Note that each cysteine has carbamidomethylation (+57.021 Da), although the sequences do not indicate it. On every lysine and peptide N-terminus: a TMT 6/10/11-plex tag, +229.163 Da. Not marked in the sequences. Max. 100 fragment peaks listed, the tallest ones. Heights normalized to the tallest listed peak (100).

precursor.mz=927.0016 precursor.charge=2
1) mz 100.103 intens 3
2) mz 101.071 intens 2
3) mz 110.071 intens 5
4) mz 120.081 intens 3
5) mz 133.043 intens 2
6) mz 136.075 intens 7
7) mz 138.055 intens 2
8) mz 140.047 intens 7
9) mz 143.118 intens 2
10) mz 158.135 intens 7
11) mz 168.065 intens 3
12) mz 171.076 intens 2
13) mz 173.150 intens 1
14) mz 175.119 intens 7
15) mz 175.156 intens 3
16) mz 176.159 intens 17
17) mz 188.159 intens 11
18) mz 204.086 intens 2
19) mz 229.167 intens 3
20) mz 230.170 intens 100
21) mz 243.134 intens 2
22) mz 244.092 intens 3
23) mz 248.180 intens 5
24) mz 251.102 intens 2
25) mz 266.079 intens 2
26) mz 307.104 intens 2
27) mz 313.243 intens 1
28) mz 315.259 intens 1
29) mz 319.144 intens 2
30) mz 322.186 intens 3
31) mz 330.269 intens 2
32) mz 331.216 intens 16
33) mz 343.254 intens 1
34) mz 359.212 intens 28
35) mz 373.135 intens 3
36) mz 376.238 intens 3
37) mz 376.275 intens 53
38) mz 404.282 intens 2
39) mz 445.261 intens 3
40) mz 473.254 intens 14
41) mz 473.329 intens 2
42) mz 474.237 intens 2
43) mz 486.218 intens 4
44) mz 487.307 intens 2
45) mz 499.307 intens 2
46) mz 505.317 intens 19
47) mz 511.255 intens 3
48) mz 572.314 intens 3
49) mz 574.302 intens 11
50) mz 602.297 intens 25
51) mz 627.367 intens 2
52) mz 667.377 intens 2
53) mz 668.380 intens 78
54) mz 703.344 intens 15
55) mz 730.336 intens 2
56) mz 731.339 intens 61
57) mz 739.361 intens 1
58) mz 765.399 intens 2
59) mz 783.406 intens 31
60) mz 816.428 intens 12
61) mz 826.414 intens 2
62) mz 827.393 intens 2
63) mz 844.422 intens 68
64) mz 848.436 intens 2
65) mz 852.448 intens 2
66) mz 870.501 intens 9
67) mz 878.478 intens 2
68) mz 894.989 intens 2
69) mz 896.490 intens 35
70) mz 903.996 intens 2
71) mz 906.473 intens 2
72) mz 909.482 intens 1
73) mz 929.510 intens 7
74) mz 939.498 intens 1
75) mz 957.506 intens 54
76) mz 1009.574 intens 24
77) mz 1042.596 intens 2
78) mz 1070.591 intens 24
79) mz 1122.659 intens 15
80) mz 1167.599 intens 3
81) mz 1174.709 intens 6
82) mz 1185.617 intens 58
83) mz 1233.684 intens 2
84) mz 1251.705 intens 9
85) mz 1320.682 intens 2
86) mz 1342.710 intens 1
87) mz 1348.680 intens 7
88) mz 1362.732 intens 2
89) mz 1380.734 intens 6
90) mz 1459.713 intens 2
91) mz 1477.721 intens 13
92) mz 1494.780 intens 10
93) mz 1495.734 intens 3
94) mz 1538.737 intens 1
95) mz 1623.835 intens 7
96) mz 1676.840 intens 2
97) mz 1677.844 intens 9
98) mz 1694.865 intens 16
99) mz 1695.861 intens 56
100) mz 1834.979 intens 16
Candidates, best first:
#1 ENEELIIDYEK - near certain
Mods: only the fixed ones
Mass error: +0.8 ppm
Share of listed intensity explained: 76%
Bonds covered: 10 of 10
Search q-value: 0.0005
Protein: Spectrin beta chain (NEMVEDRAFT_v1g165235, A7S1C0)
Protein positions: 268-278
Observed mass: 1851.989 Da
Interpreted peaks: 230.170 is intact tag; 668.380 is y3; 844.422 is b5; 731.339 is b4; 1185.617 is b8; 957.506 is b6; 376.275 is y1; 896.490 is y5; 783.406 is y4; 359.212 is b1; 602.297 is b3; 1070.591 is b7; 1009.574 is y6; 505.317 is y2; 331.216 is a1; 1122.659 is y7; 703.344 is a4; 473.254 is b2; 1477.721 is b10; 816.428 is a5; 574.302 is a3; 1494.780 is y10; 1251.705 is y8; 1348.680 is b9; 929.510 is a6; 136.075 is immonium Y; 1380.734 is y9; 486.218 is internal NEEL; 445.261 is a2; 244.092 is internal NE; 373.135 is internal NEE; 1167.599 is b8-18; 826.414 is b5-18; 1042.596 is a7; 878.478 is y5-18; 487.307 is y2-18; 1362.732 is y9-18; 243.134 is internal EL; 1459.713 is b10-18; 827.393 is b5-17; 765.399 is y4-18; 1320.682 is a9; 1233.684 is y8-18; 939.498 is b6-18

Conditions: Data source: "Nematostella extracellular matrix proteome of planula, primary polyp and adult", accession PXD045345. Sample from Nematostella vectensis. Sample details: material: decellularized mesoglea (extracellular matrix). Peptides were produced with trypsin as the protease. Measurements were performed with Q Exactive as the instrument.